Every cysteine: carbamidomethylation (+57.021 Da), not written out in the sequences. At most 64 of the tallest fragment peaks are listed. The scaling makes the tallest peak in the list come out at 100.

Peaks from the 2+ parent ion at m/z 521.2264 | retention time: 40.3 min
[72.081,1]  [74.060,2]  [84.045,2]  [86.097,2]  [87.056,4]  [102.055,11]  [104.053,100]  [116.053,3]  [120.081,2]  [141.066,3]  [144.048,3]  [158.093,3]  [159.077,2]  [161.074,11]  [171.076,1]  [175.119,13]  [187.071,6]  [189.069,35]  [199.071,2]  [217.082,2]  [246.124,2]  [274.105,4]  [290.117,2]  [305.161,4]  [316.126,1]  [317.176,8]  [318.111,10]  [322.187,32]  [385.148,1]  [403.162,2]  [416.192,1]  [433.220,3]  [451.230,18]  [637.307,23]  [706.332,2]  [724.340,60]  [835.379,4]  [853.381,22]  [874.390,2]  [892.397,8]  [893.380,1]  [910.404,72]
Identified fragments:
104.053 immonium M
910.404 y7
724.340 y5
189.069 b2
322.187 y2
637.307 y4
853.381 y6
451.230 y3
175.119 y1
102.055 immonium E
161.074 a2
318.111 b3
892.397 y7-H2O
187.071 internal-GE
835.379 y6-H2O
274.105 internal-GES
305.161 y2-NH3
433.220 y3-H2O
158.093 y1-NH3
706.332 y5-H2O
84.045 immonium E-H2O
199.071 internal-ES-H2O
217.082 internal-ES
403.162 internal-ESW
159.077 internal-GE-CO
120.081 immonium F
290.117 a3
316.126 internal-WE
893.380 y7-NH3
385.148 internal-ESW-H2O
Candidate peptides: {"MGESWEFR": 0.99}
Modifications: none; Chemical formula: C46H64N12O14S; Calculated mass: 1040.4386 Da; Mass error: -0.3 ppm; Explained intensity: 93%; Cleavages seen: 7 of 7; Species: Sordaria macrospora; Residues the ladder does not order: none

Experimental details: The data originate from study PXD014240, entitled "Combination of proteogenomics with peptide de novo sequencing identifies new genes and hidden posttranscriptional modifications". Material from Sordaria macrospora was analysed. Proteins were cut into peptides with trypsin.